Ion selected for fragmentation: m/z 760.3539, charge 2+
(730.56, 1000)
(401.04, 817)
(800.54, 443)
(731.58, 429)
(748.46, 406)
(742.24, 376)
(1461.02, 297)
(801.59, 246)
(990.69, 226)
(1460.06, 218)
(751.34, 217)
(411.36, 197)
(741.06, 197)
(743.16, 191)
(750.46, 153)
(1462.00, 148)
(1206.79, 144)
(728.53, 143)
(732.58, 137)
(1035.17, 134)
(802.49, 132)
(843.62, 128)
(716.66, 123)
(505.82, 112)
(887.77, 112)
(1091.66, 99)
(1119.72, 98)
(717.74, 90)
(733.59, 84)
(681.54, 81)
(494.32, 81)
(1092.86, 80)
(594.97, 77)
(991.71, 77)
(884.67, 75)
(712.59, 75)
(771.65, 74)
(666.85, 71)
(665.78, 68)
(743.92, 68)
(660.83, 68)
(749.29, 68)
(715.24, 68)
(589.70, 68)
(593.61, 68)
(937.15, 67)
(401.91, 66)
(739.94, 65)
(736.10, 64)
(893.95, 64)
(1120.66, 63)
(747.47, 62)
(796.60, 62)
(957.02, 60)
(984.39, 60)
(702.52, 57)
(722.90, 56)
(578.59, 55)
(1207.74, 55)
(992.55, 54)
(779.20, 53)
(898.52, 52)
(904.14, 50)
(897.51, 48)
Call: EALSEFDM[Oxidation]AVYTK
Estimated confidence: 99%
Other candidates: -
PTMs: oxidation on M8; Formula: C67H102N14O24S; Calculated monoisotopic mass: 1518.6912 Da; Precursor mass error: +1.3 ppm; Explained intensity: 25%; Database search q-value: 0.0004; Precursor neutral mass: 1518.693 Da
Fragment annotation: b4 = 401.04; b4 isotope = 401.91; y3 = 411.36; y6 = 728.53; p-H2O^2+ = 751.34; y7 = 843.62; y8 = 990.69; y8 isotope = 991.71; b10-H2O = 1091.66; y9 = 1119.72; y9 isotope = 1120.66; y10 = 1206.79; y10 isotope = 1207.74

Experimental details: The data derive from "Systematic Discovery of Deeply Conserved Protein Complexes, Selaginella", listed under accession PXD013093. The sample derives from Selaginella moellendorffii. Recorded for this sample: run type: fraction series; material: green tissue; extract: native protein extract, size exclusion chromatography; fraction: SEC fraction 33. Proteins were cut into peptides with trypsin. Instrument: Orbitrap Fusion Lumos. Fragments were measured at unit resolution, so match them within 0.5 m/z.